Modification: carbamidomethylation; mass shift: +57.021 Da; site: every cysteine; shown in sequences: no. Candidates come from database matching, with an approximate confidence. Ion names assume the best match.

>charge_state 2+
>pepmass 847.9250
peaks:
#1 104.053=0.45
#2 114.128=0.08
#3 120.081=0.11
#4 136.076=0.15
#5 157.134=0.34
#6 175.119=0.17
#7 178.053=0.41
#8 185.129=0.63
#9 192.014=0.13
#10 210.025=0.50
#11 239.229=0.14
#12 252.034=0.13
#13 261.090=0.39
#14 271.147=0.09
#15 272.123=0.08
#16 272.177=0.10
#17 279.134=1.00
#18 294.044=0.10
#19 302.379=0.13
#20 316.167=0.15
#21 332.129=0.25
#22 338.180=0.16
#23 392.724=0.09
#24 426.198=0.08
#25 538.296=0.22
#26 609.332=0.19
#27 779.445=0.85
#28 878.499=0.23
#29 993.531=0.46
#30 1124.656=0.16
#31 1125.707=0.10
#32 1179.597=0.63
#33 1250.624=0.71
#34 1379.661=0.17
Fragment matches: 104.053 imm. M, 136.076 imm. Y, 157.134 a2, 175.119 y1, 185.129 b2, 261.090 int ME, 272.123 int DVG, 316.167 b3, 338.180 y2, 538.296 y4, 609.332 y5, 779.445 y7, 878.499 y8, 993.531 y9, 1179.597 y11, 1250.624 y12, 1379.661 y13
Interpretation: ALMEAGEDVGLATVYR (near certain)
Mods: none
Formula: C73H119N19O25S
Calculated monoisotopic mass: 1693.8345 Da
Mass error: +0.5 ppm
Share of listed intensity explained: 62%
Bond coverage: 11 of 15
Precursor neutral mass: 1693.835 Da
Residues the ladder does not order: A1-L2, G6-E7, G10-L11, T13-V14

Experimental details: The digesting enzyme was trypsin. For these measurements the instrument was Orbitrap Fusion. These are deconvoluted peaks, so an ion of higher charge, the precursor included, can appear at its 1+ m/z.